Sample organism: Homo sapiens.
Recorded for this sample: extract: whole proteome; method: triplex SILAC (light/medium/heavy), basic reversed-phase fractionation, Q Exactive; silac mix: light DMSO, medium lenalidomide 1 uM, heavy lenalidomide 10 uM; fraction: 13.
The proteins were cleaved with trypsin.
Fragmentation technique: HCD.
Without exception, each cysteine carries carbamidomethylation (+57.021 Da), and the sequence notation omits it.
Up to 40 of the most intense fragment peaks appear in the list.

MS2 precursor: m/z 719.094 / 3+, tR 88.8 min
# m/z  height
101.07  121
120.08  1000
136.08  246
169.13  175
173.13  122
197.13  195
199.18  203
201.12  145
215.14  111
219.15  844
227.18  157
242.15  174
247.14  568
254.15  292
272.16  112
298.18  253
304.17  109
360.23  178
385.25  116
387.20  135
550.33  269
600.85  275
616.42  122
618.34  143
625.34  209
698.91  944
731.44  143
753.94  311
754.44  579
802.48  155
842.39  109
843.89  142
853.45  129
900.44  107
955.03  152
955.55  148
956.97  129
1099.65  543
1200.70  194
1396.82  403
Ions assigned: [(616.42, "y5"), (731.44, "y6"), (802.48, "y7"), (1099.65, "y10"), (550.33, "y10^2"), (1200.70, "y11"), (600.85, "y11^2"), (1396.82, "y13"), (698.91, "y13^2"), (247.14, "b2"), (304.17, "b3"), (753.94, "y14-H2O^2"), (754.44, "y14-NH3^2"), (387.20, "b4-H2O"), (219.15, "a2"), (169.13, "PV-CO internal"), (173.13, "VT-CO internal"), (197.13, "PV internal"), (199.18, "LL-CO internal"), (201.12, "VT internal"), (215.14, "TL internal"), (227.18, "LL internal"), (242.15, "LQ internal"), (254.15, "GTL-H2O internal"), (272.16, "GTL internal"), (298.18, "PVT internal"), (385.25, "GTLL internal"), (101.07, "immonium Q"), (120.08, "immonium F")]
Putative peptide: VFGTLLQPVTPSLADKLLSR (90%)
Modifications: none
Bond coverage: 8 of 19
Organism: Homo sapiens
Measured neutral mass: 2154.260 Da